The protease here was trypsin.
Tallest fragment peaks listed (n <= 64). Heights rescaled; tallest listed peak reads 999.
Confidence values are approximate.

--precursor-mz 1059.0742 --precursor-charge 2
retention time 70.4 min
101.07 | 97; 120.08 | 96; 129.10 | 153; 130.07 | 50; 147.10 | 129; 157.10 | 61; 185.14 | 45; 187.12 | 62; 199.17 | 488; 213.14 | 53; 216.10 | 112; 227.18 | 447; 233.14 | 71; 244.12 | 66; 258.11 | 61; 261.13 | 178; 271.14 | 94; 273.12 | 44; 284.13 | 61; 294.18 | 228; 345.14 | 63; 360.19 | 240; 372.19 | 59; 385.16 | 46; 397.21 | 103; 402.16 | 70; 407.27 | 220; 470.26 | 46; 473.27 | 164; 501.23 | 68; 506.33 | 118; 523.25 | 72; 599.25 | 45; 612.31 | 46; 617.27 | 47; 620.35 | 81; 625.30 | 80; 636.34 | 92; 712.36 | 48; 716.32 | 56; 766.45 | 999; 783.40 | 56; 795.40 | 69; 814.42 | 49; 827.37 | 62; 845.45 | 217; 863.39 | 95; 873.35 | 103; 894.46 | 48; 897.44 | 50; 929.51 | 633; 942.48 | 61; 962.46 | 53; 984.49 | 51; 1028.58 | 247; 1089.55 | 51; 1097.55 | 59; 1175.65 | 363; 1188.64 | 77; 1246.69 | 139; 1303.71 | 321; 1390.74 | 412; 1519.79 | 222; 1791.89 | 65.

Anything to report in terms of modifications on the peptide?
Negative.

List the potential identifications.
#1 LIVGSQESGAFVYPYVIFK	0.99

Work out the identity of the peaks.
294.18 = y2 +FK; 407.27 = y3 +I; 506.33 = y4 +V; 766.45 = y6 +PY; 929.51 = y7 +Y; 1028.58 = y8 +V; 1175.65 = y9 +F; 1246.69 = y10 +A; 1303.71 = y11 +G; 1390.74 = y12 +S; 1519.79 = y13 +E; 1791.89 = y16 +GSQ; 227.18 = b2 +LI; 814.42 = b8; 942.48 = b10 +GA; 1089.55 = b11 +F; 1188.64 = b12 +V; 258.11 = int QE; 273.12 = int GSQ; 345.14 = int SQE; 360.19 = int VYP; 372.19 = int VGSQ; 402.16 = int GSQE; 523.25 = int VYPY; 101.07 = imm(Q); 120.08 = imm(F)

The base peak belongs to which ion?
m/z 766.45 is y6: the last 6 residues (PYVIFK), charge 1+.

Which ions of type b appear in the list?
b2, b8, b10, b11 and b12.